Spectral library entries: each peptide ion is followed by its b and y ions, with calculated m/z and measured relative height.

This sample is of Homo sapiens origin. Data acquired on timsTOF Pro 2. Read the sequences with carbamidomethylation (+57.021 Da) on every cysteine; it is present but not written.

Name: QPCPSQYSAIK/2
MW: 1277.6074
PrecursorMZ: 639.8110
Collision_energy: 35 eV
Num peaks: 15
226.119 715 b(2)
331.234 215 y(3)
386.149 715 b(3)
418.266 999 y(4)
570.234 396 b(5)
581.329 663 y(5)
698.293 482 b(6)
709.388 77 y(6)
796.420 396 y(7)
861.356 689 b(7)
893.473 422 y(8)
1019.425 482 b(9)
1053.503 422 y(9)
1132.509 215 b(10)
1150.556 439 y(10)

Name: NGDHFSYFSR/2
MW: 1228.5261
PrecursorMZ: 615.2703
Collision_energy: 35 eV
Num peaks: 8
424.158 319 b(4)
572.283 478 y(4)
658.258 468 b(6)
659.315 776 y(5)
806.383 999 y(6)
821.321 542 b(7)
943.442 638 y(7)
968.390 595 b(8)

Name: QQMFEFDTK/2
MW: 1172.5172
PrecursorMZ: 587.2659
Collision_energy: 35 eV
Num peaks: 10
248.160 666 y(2)
257.124 333 b(2)
363.187 75 y(3)
388.165 484 b(3)
510.256 829 y(4)
639.298 390 y(5)
786.367 999 y(6)
917.407 509 y(7)
926.371 346 b(7)
1045.466 333 y(8)

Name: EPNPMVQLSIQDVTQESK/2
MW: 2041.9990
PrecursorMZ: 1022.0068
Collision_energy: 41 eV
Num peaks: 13
341.146 984 b(3)
491.246 908 y(4)
569.239 711 b(5)
668.307 833 b(6)
691.362 923 y(6)
796.366 908 b(7)
806.389 212 y(7)
909.450 999 b(8)
934.448 741 y(8)
996.482 999 b(9)
1047.532 757 y(9)
1247.648 636 y(11)
1375.706 772 y(12)

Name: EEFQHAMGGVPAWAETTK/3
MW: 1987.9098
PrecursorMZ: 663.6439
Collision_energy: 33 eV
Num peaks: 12
452.232 999 y(8)²⁺
478.251 457 y(4)
534.219 903 b(4)
549.288 674 y(5)
671.278 493 b(5)
735.367 867 y(6)
742.315 445 b(6)
806.404 734 y(7)
873.356 409 b(7)
903.457 638 y(8)
987.399 662 b(9)
1086.467 674 b(10)

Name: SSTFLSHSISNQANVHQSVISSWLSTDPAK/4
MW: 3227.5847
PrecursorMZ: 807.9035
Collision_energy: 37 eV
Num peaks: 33
315.203 216 y(3)
430.230 241 y(4)
531.277 48 y(5)
536.271 160 b(5)
602.814 170 y(11)²⁺
618.309 999 y(6)
645.310 150 b(12)²⁺
680.828 198 b(13)²⁺
731.393 640 y(7)
737.850 153 b(14)²⁺
828.423 180 y(15)²⁺
847.394 135 b(8)
855.913 236 b(16)²⁺
917.473 155 y(8)
960.479 158 b(9)
963.459 122 b(18)²⁺
970.497 165 y(18)²⁺
1004.505 178 y(9)
1012.993 252 b(19)²⁺
1047.510 112 b(10)
1069.535 277 b(20)²⁺
1091.537 61 y(10)
1091.548 104 y(20)²⁺
1113.051 69 b(21)²⁺
1135.064 117 y(21)²⁺
1156.567 249 b(22)²⁺
1161.553 231 b(11)
1191.606 23 y(22)²⁺
1204.621 150 y(11)
1249.607 132 b(23)²⁺
1303.689 117 y(12)
1474.692 92 b(14)
1573.760 25 b(15)

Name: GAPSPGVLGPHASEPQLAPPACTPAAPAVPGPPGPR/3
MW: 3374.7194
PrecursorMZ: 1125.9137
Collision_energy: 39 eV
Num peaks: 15
642.857 955 y(14)²⁺
677.373 375 y(7)
679.377 937 b(8)
833.931 464 b(18)²⁺
855.443 999 y(18)²⁺
944.531 268 y(10)
966.502 526 b(21)²⁺
1046.518 678 b(22)²⁺
1060.059 330 y(22)²⁺
1097.042 892 b(23)²⁺
1183.658 812 y(13)
1216.605 562 b(26)²⁺
1350.184 196 b(29)²⁺
1444.737 80 y(15)
1666.855 89 b(18)

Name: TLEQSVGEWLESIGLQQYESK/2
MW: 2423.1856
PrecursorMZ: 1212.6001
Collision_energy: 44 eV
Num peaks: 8
363.187 844 y(3)
654.309 476 y(5)
658.341 595 b(6)
715.362 500 b(7)
782.368 297 y(6)
952.473 999 y(8)
1152.589 761 y(10)
1272.611 714 b(11)

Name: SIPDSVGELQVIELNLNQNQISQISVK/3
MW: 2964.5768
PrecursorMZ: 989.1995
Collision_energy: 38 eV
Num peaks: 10
333.213 999 y(3)
446.297 201 y(4)
599.304 685 b(6)
774.472 451 y(7)
898.452 338 b(9)
902.531 242 y(8)
921.010 443 y(16)²⁺
1016.573 306 y(9)
1144.632 201 y(10)
1258.675 72 y(11)

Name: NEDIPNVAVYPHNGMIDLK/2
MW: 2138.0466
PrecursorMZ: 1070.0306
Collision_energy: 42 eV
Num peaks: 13
260.197 999 y(2)
359.120 383 b(3)
472.204 106 b(4)
683.299 276 b(6)
782.368 468 b(7)
853.405 733 b(8)
927.472 383 y(8)
952.473 670 b(9)
1024.524 595 y(9)
1187.588 648 y(10)
1286.656 223 y(11)
1357.693 106 y(12)
1463.691 489 b(13)

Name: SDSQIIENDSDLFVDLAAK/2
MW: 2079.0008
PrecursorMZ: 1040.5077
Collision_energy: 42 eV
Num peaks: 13
418.157 999 b(4)
531.241 581 b(5)
616.366 571 y(6)
644.325 571 b(6)
763.435 387 y(7)
773.368 612 b(7)
876.519 816 y(8)
887.411 245 b(8)
1089.469 255 b(10)
1193.605 102 y(11)
1317.580 662 b(12)
1436.690 204 y(13)
1549.774 418 y(14)

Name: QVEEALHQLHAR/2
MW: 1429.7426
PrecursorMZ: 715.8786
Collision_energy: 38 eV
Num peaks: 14
246.156 437 y(2)
383.215 367 y(3)
486.219 410 b(4)
496.299 616 y(4)
624.358 999 y(5)
670.341 167 b(6)
761.417 556 y(6)
807.400 205 b(7)
874.501 405 y(7)
935.458 103 b(8)
945.538 59 y(8)
1074.580 297 y(9)
1185.601 49 b(10)
1203.623 837 y(10)